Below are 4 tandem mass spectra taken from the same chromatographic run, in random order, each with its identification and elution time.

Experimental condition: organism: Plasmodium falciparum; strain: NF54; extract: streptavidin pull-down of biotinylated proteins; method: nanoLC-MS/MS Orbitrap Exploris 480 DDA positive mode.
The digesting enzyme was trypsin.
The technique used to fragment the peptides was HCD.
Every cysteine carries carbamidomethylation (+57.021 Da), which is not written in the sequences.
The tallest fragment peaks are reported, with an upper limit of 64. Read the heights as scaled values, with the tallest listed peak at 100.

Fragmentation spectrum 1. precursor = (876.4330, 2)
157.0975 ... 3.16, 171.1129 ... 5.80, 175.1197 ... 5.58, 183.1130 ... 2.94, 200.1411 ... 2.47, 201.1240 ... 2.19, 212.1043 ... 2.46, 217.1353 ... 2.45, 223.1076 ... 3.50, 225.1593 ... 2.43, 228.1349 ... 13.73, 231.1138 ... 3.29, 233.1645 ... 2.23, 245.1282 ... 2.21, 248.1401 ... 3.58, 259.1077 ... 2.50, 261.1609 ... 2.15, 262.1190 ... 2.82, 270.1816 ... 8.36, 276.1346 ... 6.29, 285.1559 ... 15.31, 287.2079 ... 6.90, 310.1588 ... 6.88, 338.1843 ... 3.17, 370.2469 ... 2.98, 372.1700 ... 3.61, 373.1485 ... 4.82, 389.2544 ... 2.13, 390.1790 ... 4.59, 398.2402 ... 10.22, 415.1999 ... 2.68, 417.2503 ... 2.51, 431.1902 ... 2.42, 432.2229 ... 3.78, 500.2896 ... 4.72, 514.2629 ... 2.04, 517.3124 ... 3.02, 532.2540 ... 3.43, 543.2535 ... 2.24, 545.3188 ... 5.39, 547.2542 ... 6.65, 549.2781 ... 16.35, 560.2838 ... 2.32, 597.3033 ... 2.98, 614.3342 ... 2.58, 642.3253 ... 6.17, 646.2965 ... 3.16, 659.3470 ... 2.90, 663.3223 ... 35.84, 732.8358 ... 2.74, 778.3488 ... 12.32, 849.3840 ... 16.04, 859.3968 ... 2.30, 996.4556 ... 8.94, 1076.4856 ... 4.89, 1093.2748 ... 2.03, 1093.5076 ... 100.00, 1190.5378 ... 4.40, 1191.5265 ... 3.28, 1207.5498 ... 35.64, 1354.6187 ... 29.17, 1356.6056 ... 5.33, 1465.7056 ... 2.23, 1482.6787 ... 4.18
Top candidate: LGVQFNPFADNPNYR 99%
Peak annotations:
157.0975 ... 3.16 [int GV], 171.1129 ... 5.80 [b2], 175.1197 ... 5.58 [y1], 183.1130 ... 2.94 [?], 200.1411 ... 2.47 [int VQ-CO], 201.1240 ... 2.19 [?], 212.1043 ... 2.46 [int NP], 217.1353 ... 2.45 [int PF-CO], 223.1076 ... 3.50 [?], 225.1593 ... 2.43 [?], 228.1349 ... 13.73 [int VQ], 231.1138 ... 3.29 [?], 233.1645 ... 2.23 [?], 245.1282 ... 2.21 [int PF], 248.1401 ... 3.58 [int QF-CO], 259.1077 ... 2.50 [?], 261.1609 ... 2.15 [?], 262.1190 ... 2.82 [int FN], 270.1816 ... 8.36 [b3], 276.1346 ... 6.29 [int QF], 285.1559 ... 15.31 [int GVQ], 287.2079 ... 6.90 [?], 310.1588 ... 6.88 [?], 338.1843 ... 3.17 [y2], 370.2469 ... 2.98 [a4], 372.1700 ... 3.61 [?], 373.1485 ... 4.82 [?], 389.2544 ... 2.13 [?], 390.1790 ... 4.59 [int QFN], 398.2402 ... 10.22 [b4], 415.1999 ... 2.68 [?], 417.2503 ... 2.51 [?], 431.1902 ... 2.42 [int PFAD], 432.2229 ... 3.78 [int GVQF], 500.2896 ... 4.72 [?], 514.2629 ... 2.04 [?], 517.3124 ... 3.02 [?], 532.2540 ... 3.43 [y4-NH3], 543.2535 ... 2.24 [?], 545.3188 ... 5.39 [?], 547.2542 ... 6.65 [y9++], 549.2781 ... 16.35 [y4], 560.2838 ... 2.32 [?], 597.3033 ... 2.98 [?], 614.3342 ... 2.58 [?], 642.3253 ... 6.17 [b6-NH3], 646.2965 ... 3.16 [y5-NH3], 659.3470 ... 2.90 [b6], 663.3223 ... 35.84 [y5], 732.8358 ... 2.74 [y12-H2O++], 778.3488 ... 12.32 [y6], 849.3840 ... 16.04 [y7], 859.3968 ... 2.30 [?], 996.4556 ... 8.94 [y8], 1076.4856 ... 4.89 [y9-NH3], 1093.2748 ... 2.03 [?], 1093.5076 ... 100.00 [y9], 1190.5378 ... 4.40 [?], 1191.5265 ... 3.28 [?], 1207.5498 ... 35.64 [y10], 1354.6187 ... 29.17 [y11], 1356.6056 ... 5.33 [?], 1465.7056 ... 2.23 [?], 1482.6787 ... 4.18 [y12]
Elution time: 34.7 minutes

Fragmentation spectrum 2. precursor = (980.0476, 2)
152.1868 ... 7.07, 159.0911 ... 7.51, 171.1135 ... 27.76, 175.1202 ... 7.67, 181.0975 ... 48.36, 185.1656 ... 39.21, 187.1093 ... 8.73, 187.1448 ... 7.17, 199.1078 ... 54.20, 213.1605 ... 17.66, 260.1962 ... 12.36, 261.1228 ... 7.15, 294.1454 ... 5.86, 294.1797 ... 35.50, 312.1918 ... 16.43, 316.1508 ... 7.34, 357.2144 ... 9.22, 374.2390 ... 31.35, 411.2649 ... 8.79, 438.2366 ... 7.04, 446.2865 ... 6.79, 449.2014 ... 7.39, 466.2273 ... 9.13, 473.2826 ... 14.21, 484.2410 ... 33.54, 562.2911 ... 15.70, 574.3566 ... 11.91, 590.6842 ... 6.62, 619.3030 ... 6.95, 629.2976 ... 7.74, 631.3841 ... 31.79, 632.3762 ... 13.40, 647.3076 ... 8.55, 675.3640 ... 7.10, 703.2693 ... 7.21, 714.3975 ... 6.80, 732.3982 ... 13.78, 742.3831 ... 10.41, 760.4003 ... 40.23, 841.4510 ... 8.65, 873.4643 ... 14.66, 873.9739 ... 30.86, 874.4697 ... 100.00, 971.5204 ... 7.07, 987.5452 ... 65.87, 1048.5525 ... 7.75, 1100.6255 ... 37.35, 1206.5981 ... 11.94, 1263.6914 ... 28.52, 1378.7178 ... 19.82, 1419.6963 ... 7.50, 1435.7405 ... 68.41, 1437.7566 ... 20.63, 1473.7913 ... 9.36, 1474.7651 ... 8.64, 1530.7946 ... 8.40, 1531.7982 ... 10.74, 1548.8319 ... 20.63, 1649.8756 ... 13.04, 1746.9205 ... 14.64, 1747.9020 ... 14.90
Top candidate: VLPTLGDYLINEGSINLK 99%
Peak annotations:
152.1868 ... 7.07 [?], 159.0911 ... 7.51 [?], 171.1135 ... 27.76 [int LG], 175.1202 ... 7.67 [?], 181.0975 ... 48.36 [int PT-H2O], 185.1656 ... 39.21 [a2], 187.1093 ... 8.73 [?], 187.1448 ... 7.17 [?], 199.1078 ... 54.20 [int PT], 213.1605 ... 17.66 [b2], 260.1962 ... 12.36 [y2], 261.1228 ... 7.15 [?], 294.1454 ... 5.86 [?], 294.1797 ... 35.50 [int LPT-H2O], 312.1918 ... 16.43 [int LPT], 316.1508 ... 7.34 [?], 357.2144 ... 9.22 [y3-NH3], 374.2390 ... 31.35 [y3], 411.2649 ... 8.79 [b4], 438.2366 ... 7.04 [?], 446.2865 ... 6.79 [?], 449.2014 ... 7.39 [int LGDY], 466.2273 ... 9.13 [?], 473.2826 ... 14.21 [?], 484.2410 ... 33.54 [int PTLGD], 562.2911 ... 15.70 [?], 574.3566 ... 11.91 [y5], 590.6842 ... 6.62 [?], 619.3030 ... 6.95 [?], 629.2976 ... 7.74 [?], 631.3841 ... 31.79 [y6], 632.3762 ... 13.40 [?], 647.3076 ... 8.55 [int PTLGDY], 675.3640 ... 7.10 [?], 703.2693 ... 7.21 [?], 714.3975 ... 6.80 [?], 732.3982 ... 13.78 [?], 742.3831 ... 10.41 [?], 760.4003 ... 40.23 [?], 841.4510 ... 8.65 [b8-H2O], 873.4643 ... 14.66 [?], 873.9739 ... 30.86 [y16++], 874.4697 ... 100.00 [y8], 971.5204 ... 7.07 [p-NH3++], 987.5452 ... 65.87 [y9], 1048.5525 ... 7.75 [?], 1100.6255 ... 37.35 [y10], 1206.5981 ... 11.94 [?], 1263.6914 ... 28.52 [y11], 1378.7178 ... 19.82 [y12], 1419.6963 ... 7.50 [?], 1435.7405 ... 68.41 [y13], 1437.7566 ... 20.63 [?], 1473.7913 ... 9.36 [?], 1474.7651 ... 8.64 [?], 1530.7946 ... 8.40 [y14-H2O], 1531.7982 ... 10.74 [y14-NH3], 1548.8319 ... 20.63 [y14], 1649.8756 ... 13.04 [y15], 1746.9205 ... 14.64 [y16], 1747.9020 ... 14.90 [?]
Elution time: 40.8 minutes

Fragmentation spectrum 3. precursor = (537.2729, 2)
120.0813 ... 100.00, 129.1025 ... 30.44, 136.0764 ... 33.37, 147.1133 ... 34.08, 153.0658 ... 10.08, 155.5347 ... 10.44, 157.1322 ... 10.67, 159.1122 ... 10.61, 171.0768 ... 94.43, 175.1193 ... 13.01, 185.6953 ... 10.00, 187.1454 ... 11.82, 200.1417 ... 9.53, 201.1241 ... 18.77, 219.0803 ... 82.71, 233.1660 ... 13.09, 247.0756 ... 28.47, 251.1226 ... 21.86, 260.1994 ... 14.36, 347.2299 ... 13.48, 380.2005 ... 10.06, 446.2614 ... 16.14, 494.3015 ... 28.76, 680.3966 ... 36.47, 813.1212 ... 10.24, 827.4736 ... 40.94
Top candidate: DMFSVFSLK 99%
Peak annotations:
120.0813 ... 100.00 [immonium F], 129.1025 ... 30.44 [y1-H2O], 136.0764 ... 33.37 [?], 147.1133 ... 34.08 [y1], 153.0658 ... 10.08 [?], 155.5347 ... 10.44 [?], 157.1322 ... 10.67 [?], 159.1122 ... 10.61 [?], 171.0768 ... 94.43 [?], 175.1193 ... 13.01 [?], 185.6953 ... 10.00 [?], 187.1454 ... 11.82 [?], 200.1417 ... 9.53 [?], 201.1241 ... 18.77 [int SL], 219.0803 ... 82.71 [a2], 233.1660 ... 13.09 [?], 247.0756 ... 28.47 [b2], 251.1226 ... 21.86 [?], 260.1994 ... 14.36 [y2], 347.2299 ... 13.48 [y3], 380.2005 ... 10.06 [?], 446.2614 ... 16.14 [?], 494.3015 ... 28.76 [y4], 680.3966 ... 36.47 [y6], 813.1212 ... 10.24 [?], 827.4736 ... 40.94 [y7]
Elution time: 40.1 minutes

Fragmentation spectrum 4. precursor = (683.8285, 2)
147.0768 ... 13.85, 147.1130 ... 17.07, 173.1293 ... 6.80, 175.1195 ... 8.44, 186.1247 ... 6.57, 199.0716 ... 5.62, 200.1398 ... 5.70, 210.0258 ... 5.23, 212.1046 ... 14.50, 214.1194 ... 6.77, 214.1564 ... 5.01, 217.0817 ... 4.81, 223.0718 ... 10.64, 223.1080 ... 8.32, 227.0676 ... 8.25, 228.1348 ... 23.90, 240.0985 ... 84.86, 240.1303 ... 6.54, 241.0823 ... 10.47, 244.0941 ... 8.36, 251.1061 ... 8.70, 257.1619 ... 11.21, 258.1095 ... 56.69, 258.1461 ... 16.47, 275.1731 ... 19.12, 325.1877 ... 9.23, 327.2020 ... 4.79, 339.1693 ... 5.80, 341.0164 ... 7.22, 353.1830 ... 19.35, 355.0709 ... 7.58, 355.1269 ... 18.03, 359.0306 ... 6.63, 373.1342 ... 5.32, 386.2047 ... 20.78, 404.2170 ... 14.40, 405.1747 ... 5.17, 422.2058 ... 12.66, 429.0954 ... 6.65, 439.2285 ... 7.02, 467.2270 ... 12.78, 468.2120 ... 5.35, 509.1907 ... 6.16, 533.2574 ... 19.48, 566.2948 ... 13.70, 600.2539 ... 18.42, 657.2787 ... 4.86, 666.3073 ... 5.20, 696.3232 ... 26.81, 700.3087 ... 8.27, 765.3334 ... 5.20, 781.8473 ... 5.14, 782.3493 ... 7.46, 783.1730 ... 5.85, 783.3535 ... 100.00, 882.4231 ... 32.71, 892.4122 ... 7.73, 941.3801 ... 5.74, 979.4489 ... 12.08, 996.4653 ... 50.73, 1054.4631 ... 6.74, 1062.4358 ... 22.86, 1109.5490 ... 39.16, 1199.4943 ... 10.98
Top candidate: EQLNVSYEEQK 99%
Peak annotations:
147.0768 ... 13.85 [?], 147.1130 ... 17.07 [y1], 173.1293 ... 6.80 [?], 175.1195 ... 8.44 [?], 186.1247 ... 6.57 [int NV-CO], 199.0716 ... 5.62 [?], 200.1398 ... 5.70 [int LN-CO], 210.0258 ... 5.23 [?], 212.1046 ... 14.50 [?], 214.1194 ... 6.77 [int NV], 214.1564 ... 5.01 [?], 217.0817 ... 4.81 [?], 223.0718 ... 10.64 [?], 223.1080 ... 8.32 [?], 227.0676 ... 8.25 [?], 228.1348 ... 23.90 [int LN], 240.0985 ... 84.86 [b2-H2O], 240.1303 ... 6.54 [?], 241.0823 ... 10.47 [b2-NH3], 244.0941 ... 8.36 [?], 251.1061 ... 8.70 [?], 257.1619 ... 11.21 [y2-H2O], 258.1095 ... 56.69 [b2], 258.1461 ... 16.47 [y2-NH3], 275.1731 ... 19.12 [y2], 325.1877 ... 9.23 [?], 327.2020 ... 4.79 [int LNV], 339.1693 ... 5.80 [?], 341.0164 ... 7.22 [?], 353.1830 ... 19.35 [b3-H2O], 355.0709 ... 7.58 [?], 355.1269 ... 18.03 [?], 359.0306 ... 6.63 [?], 373.1342 ... 5.32 [?], 386.2047 ... 20.78 [y3-H2O], 404.2170 ... 14.40 [y3], 405.1747 ... 5.17 [?], 422.2058 ... 12.66 [?], 429.0954 ... 6.65 [?], 439.2285 ... 7.02 [?], 467.2270 ... 12.78 [b4-H2O], 468.2120 ... 5.35 [b4-NH3], 509.1907 ... 6.16 [int SYEE], 533.2574 ... 19.48 [y4], 566.2948 ... 13.70 [b5-H2O], 600.2539 ... 18.42 [?], 657.2787 ... 4.86 [?], 666.3073 ... 5.20 [?], 696.3232 ... 26.81 [y5], 700.3087 ... 8.27 [?], 765.3334 ... 5.20 [?], 781.8473 ... 5.14 [?], 782.3493 ... 7.46 [?], 783.1730 ... 5.85 [?], 783.3535 ... 100.00 [y6], 882.4231 ... 32.71 [y7], 892.4122 ... 7.73 [?], 941.3801 ... 5.74 [?], 979.4489 ... 12.08 [?], 996.4653 ... 50.73 [y8], 1054.4631 ... 6.74 [?], 1062.4358 ... 22.86 [?], 1109.5490 ... 39.16 [y9], 1199.4943 ... 10.98 [?]
Elution time: 19.9 minutes